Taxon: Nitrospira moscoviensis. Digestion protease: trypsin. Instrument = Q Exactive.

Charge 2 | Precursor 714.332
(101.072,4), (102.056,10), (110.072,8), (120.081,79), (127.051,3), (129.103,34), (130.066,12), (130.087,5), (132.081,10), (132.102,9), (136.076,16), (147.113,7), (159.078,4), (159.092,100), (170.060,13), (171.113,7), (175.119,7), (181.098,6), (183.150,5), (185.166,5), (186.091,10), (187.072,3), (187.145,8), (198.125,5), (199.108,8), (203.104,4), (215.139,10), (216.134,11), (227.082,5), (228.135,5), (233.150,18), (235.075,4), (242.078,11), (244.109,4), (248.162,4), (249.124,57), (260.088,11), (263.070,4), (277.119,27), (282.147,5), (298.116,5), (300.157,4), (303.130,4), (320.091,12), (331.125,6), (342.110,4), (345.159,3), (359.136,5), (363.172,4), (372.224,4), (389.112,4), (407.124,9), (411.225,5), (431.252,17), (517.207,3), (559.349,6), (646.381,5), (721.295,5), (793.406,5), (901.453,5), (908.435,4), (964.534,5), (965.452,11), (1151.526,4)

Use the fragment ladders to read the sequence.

Given a precursor m/z of 714.332 and a charge of 2+, the neutral mass equals 1426.649 Da.

y ladder, starting at 19.018 for water plus a proton, read from the C-terminus:
y1 132.102: +113.084 = L/I
y2 233.150: +101.048 = T
y4 431.252: +198.102 = a gap that fits P + T (order open)
y5 559.349: +128.097 = K
y6 646.381: +87.032 = S
y7 793.406: +147.025 = M(+15.99)
y8 908.435: +115.029 = D
y9 965.452: +57.017 = G
y10 1151.526: +186.074 = W
The whole peptide (MH+) lies 276.13 above the last y ion, matching a gap that fits E + F, or L/I + Y (order open)

These steps get as far as <276.13>WGDM[+15.9949]SK<198.102>TL, leaving the gaps open. L stands for leucine or isoleucine, which have the same mass.

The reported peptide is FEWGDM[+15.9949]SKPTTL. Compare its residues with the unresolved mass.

276.13 Da is FE, whose residues add up to 276.111.
198.102 Da is PT, whose residues add up to 198.100.
Peptide mass: 1426.644 Da (calculated).

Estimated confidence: confident
Interpreted peaks:
102.06	imm. E
120.08	imm. F
132.10	y1
159.09	imm. W
171.11	int PT-CO
181.10	int PT-H2O
198.13	int SK-H2O
199.11	int PT
203.10	int TT
215.14	y2-H2O
216.13	int SK
233.15	y2
235.08	int M[+15.9949]S
244.11	int WG
249.12	a2
263.07	int DM[+15.9949]
277.12	b2
282.15	int PTT-H2O
300.16	int PTT
320.09	int GDM[+15.9949]
345.16	int M[+15.9949]SK-H2O
359.14	int WGD
363.17	int M[+15.9949]SK
407.12	int GDM[+15.9949]S
431.25	y4
559.35	y5
646.38	y6
793.41	y7
908.44	y8
965.45	y9
1151.53	y10